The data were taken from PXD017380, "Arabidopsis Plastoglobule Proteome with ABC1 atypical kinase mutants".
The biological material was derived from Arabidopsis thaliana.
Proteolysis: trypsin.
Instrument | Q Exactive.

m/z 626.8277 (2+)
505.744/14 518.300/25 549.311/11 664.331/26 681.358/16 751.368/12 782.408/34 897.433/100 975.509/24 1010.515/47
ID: ELIDTYKGVSQ
Match probability: 99%
Mods: none
Elemental formula: C55H89N13O20
Monoisotopic mass: 1251.6347 Da
Error: +4.9 ppm
Explained intensity: 80%
Cleavages seen: 5 of 10
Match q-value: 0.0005
Observed mass: 1251.641 Da
What each peak is:
518.300	y5
681.358	y6
782.408	y7
897.433	y8
1010.515	y9
664.331	y6-NH3